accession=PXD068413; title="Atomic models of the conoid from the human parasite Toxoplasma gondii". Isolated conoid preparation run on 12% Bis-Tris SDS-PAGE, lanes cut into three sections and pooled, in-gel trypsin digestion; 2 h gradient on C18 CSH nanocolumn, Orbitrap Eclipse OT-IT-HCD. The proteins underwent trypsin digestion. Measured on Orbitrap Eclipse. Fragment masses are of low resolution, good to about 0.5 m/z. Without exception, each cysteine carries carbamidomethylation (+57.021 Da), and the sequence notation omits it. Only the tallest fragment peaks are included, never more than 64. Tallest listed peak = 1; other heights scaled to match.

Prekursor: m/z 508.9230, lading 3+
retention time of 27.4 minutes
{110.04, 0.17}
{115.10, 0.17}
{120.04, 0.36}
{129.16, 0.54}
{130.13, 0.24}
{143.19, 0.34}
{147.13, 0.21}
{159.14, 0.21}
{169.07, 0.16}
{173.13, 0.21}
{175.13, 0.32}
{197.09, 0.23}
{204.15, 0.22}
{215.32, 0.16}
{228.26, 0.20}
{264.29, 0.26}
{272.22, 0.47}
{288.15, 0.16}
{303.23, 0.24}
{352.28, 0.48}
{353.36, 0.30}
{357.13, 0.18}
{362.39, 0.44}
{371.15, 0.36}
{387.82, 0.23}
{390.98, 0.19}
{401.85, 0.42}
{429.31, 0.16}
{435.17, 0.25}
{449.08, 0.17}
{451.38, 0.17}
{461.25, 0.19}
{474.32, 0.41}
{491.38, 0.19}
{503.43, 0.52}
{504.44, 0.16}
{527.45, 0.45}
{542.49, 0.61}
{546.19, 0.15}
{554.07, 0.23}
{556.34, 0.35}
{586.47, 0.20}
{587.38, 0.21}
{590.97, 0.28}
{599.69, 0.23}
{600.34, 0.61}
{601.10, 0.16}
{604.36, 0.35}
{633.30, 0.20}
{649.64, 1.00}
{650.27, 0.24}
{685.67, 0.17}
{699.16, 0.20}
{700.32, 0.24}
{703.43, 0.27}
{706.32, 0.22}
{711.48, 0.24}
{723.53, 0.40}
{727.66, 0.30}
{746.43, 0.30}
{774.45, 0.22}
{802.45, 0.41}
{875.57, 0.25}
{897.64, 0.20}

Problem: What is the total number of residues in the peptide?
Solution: A total of 14 residues.

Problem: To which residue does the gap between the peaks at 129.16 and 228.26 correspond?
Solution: Observed 99.10, residue mass 99.07, matched to valine (V).

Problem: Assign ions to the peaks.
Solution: 147.13 y1; 204.15 y2; 303.23 y3; 711.48 y6; 897.64 y8; 542.49 y9²⁺; 599.69 y10²⁺; 649.64 y11²⁺; 699.16 y12²⁺; 727.66 y13²⁺; 129.16 b2; 228.26 b3; 110.04 immonium H; 159.14 immonium W

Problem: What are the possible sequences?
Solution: {"AGVVDWDAHRDVGK": "99%"}

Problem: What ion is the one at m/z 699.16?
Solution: For m/z 699.16, the assignment is y12²⁺: the last 12 residues (VVDWDAHRDVGK), charge 2+.

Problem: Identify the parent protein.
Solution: Uncharacterized protein (TGME49_220370, S8F8Q9), residues 1075 to 1088.

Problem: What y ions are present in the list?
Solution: y1, y2, y3, y6, y8, y9, y10, y11, y12 and y13.